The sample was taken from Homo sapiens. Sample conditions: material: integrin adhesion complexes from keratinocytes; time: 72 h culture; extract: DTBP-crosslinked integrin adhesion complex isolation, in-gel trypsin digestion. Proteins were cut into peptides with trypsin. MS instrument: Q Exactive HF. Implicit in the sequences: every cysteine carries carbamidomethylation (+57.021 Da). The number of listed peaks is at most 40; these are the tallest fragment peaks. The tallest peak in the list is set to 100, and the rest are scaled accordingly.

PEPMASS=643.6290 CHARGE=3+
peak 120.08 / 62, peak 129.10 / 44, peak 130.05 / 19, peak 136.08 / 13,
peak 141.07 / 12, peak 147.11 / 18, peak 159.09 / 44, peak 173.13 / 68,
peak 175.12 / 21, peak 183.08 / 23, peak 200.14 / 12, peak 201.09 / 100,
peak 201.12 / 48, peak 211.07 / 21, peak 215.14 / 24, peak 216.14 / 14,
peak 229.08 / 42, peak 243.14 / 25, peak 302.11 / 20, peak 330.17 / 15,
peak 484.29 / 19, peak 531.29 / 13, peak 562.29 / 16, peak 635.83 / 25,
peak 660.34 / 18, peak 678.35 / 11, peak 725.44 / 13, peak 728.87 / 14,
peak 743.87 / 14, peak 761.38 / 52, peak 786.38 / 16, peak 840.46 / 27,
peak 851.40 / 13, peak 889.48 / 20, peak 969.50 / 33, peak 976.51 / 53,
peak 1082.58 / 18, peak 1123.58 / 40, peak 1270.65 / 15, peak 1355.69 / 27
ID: [Acetyl]-DAEDWFFSKTEELNR
Confidence in the match: 0.65
Observed mass: 1927.865 Da
Interpreted peaks: F immonium at 120.08; a1 at 130.05; W immonium at 159.09; y1 at 175.12; a2 at 201.09; b2-H2O at 211.07; internal EL-CO at 215.14; internal SK at 216.14; b2 at 229.08; internal EL at 243.14; internal DW at 302.11; y4 at 531.29; y9++ at 562.29; y10++ at 635.83; y5 at 660.34; y11++ at 728.87; y6 at 761.38; y12++ at 786.38; y7 at 889.48; y8 at 976.51; y9 at 1123.58; y10 at 1270.65